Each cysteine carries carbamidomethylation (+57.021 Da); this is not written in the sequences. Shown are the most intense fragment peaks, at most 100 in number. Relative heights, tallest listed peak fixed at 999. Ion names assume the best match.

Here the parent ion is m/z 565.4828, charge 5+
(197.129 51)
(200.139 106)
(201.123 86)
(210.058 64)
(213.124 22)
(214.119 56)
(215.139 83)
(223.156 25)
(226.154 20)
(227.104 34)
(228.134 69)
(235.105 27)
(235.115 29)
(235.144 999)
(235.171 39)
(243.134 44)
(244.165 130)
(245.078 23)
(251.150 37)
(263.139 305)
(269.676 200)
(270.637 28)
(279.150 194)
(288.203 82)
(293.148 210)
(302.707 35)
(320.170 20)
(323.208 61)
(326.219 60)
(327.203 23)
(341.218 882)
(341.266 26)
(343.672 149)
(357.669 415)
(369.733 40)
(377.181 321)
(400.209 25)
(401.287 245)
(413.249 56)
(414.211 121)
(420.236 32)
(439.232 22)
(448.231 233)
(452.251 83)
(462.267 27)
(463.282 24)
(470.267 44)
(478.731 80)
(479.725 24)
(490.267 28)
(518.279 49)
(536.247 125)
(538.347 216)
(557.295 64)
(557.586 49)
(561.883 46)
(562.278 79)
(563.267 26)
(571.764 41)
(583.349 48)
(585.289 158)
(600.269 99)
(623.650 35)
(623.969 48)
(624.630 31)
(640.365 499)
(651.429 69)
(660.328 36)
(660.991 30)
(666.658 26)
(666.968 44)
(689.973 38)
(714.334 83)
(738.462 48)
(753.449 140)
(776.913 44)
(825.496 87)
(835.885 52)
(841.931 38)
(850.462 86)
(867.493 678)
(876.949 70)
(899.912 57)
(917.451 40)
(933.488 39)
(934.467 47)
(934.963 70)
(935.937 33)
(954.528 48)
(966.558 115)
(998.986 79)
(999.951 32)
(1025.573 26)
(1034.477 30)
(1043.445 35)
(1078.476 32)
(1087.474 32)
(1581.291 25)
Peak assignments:
288.203: y2
401.287: y3
538.347: y4
269.676: y4^2+
651.429: y5
326.219: y5^2+
738.462: y6
369.733: y6^2+
825.496: y7
413.249: y7^2+
954.528: y8
1025.573: y9
776.913: y14^2+
518.279: y14^3+
876.949: y16^2+
934.467: y17^2+
998.986: y18^2+
320.170: b2
448.231: b3
585.289: b4
293.148: b4^2+
714.334: b5
357.669: b5^2+
414.211: b6^2+
478.731: b7^2+
536.247: b8^2+
571.764: b9^2+
835.885: b14^2+
557.586: b14^3+
899.912: b15^2+
600.269: b15^3+
999.951: b17^2+
666.968: b17^3+
1078.476: b19-NH3^2+
420.236: a3
557.295: a4
561.883: precursor-H2O^5+
934.963: y17^2+ isotope
Sequence: RYQHELEDAEGRADQAESSLHLIR (prob. 0.99)
PTMs: none
Molecular formula: C118H187N39O42
Bonds covered: 18 of 23
Species: Caenorhabditis elegans
Observed mass: 2822.378 Da
Apparently also in the isolation window: YVNLGIEPPK, 2+, precursor 565.32. Ions: y2 244.165, b2 263.139, y3 341.218, b3 377.181, b4 490.267, y5 583.349, y6 640.365, y7 753.449, y8 867.493, y9 966.558

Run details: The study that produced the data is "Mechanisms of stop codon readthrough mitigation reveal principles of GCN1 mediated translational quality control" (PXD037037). The study's record names Caenorhabditis elegans and Homo sapiens. For digestion, trypsin was used. Peptides were fragmented with HCD and the spectra were recorded on Q Exactive HF.